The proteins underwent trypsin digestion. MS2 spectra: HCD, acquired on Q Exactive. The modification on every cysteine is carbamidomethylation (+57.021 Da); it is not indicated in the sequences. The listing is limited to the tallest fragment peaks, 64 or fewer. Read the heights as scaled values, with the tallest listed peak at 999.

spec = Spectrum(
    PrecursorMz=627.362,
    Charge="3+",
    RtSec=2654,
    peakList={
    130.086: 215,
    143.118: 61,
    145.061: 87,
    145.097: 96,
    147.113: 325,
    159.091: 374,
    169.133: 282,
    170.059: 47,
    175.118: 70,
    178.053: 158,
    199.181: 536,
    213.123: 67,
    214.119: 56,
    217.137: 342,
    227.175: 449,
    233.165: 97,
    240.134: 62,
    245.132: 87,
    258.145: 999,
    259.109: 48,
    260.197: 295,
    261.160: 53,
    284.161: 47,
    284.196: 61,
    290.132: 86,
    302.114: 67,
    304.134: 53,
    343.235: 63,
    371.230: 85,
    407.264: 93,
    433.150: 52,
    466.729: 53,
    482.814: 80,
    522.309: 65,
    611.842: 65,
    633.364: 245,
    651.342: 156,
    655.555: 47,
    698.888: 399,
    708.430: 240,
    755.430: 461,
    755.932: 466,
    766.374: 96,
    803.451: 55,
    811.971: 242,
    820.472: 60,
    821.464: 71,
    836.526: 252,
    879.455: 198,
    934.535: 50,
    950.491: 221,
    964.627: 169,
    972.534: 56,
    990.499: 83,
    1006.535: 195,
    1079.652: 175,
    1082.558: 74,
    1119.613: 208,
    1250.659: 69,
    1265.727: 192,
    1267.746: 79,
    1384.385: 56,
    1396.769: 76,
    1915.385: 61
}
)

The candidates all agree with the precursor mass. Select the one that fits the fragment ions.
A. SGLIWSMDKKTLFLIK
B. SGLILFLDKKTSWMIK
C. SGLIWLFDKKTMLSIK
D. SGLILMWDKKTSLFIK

D (SGLILMWDKKTSLFIK). Matched b and y ions by option: 7 for A, 9 for B, 7 for C and 17 for D.

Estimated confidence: 99%
Marked peaks:
ion	m/z
y1-NH3	130.086
b2	145.061
y1	147.113
imm. W	159.091
LI-CO internal	199.181
LM-CO internal	217.137
LI internal	227.175
LF-CO internal	233.165
b3-H2O	240.134
LM internal	245.132
b3	258.145
y2	260.197
LF internal	261.160
GLI internal	284.196
WD internal	302.114
a4	343.235
b4	371.230
y3	407.264
y8++	482.814
y10++	633.364
y11++	698.888
y6	708.430
y12++	755.430
y12++ isotope	755.932
y13-NH3++	803.451
y13++	811.971
y7	836.526
y8	964.627
y9	1079.652
y10	1265.727
y11	1396.769